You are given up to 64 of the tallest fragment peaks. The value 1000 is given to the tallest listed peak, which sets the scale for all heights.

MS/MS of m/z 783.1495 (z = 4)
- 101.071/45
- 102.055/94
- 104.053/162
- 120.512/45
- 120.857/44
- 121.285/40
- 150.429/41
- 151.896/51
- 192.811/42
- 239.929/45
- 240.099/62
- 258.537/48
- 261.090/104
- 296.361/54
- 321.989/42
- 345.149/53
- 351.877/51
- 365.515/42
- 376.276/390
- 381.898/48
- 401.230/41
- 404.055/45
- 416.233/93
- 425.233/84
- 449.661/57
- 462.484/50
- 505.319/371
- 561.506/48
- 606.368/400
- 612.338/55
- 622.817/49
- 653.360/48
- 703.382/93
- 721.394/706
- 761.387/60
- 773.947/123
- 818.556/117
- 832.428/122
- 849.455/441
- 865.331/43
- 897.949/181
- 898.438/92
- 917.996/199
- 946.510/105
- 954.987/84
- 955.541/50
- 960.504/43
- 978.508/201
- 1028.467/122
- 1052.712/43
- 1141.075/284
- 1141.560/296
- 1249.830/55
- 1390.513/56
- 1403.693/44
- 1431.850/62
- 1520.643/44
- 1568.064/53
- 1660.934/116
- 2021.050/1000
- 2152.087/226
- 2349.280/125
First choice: LLPHK(+229.16)PQLFQDNC(+71.04)GEMEQDTEK(+229.16)
Assignment confidence: very strong, 99%
Molecular formula: C130[13C]8H219N33[15N]2O43S2 | Theoretical neutral mass: 3128.5677 Da | Precursor error: +0.4 ppm | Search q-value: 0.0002 | Protein: Endonuclease domain-containing 1 protein (Endod1, Q8C522) | Species: Mus musculus | Measured neutral mass: 3128.569 Da | Order not shown by the fragments: L1-P3, H4-K5, P6-Q10
Annotation:
* 2021.050 = b15
* 721.394 = y4
* 849.455 = y5
* 606.368 = y3
* 376.276 = y1
* 505.319 = y2
* 1141.075 = b17(2+)
* 2152.087 = b16
* 978.508 = y6
* 917.996 = b13(2+)
* 104.053 = imm M
* 773.947 = b11(2+)
* 832.428 = y5-17
* 818.556 = b5
* 1660.934 = b12
* 946.510 = b14(2+)
* 261.090 = int(EM)
* 102.055 = imm E
* 703.382 = y4-18
* 425.233 = y5(2+)
* 1431.850 = b10
* 612.338 = b13(3+)
* 101.071 = imm Q
* 1403.693 = y19(2+)

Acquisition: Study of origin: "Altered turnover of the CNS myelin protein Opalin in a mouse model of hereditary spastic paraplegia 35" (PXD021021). The sample is from Mus musculus. Sample details: material: brain myelin; mixed conditions: wild type and FA2H knockout at 6, 13 and 17 months. The protein sample was treated with trypsin for digestion. For these measurements the instrument was LTQ Orbitrap Velos. The software merged each recognised isotope cluster into one peak at charge 1.